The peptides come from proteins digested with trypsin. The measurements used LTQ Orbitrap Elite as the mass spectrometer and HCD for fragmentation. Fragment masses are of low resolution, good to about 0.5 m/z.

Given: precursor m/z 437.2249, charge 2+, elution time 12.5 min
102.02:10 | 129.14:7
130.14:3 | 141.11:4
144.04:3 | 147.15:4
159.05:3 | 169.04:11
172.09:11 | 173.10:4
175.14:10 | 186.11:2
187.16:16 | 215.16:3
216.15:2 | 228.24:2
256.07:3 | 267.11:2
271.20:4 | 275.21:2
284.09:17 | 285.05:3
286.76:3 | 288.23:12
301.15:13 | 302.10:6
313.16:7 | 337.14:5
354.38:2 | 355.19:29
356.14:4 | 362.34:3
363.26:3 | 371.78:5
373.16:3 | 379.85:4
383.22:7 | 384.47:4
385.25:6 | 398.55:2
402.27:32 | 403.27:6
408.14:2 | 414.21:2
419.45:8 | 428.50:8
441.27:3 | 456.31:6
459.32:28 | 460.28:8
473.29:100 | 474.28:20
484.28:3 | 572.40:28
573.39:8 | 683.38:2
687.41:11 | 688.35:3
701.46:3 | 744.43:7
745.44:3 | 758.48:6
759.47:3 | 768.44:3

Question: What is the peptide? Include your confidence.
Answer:
1) EGDVANIR (0.99)

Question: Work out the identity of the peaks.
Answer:
a1	102.02
a2	159.05
b2-H2O	169.04
y1	175.14
b2	187.16
y2-NH3	271.20
b3-H2O	284.09
y2	288.23
b4-H2O	383.22
y3-NH3	385.25
y3	402.27
y3 iso1	403.27
parent-H2O++	428.50
y4-NH3	456.31
y4	473.29
y4 iso1	474.28
y5	572.40
y5 iso1	573.39
y6	687.41
y6 iso1	688.35
y7	744.43
y7 iso1	745.44

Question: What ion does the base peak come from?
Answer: The ion y4 accounts for m/z 473.29: the last 4 residues (ANIR), charge 1+.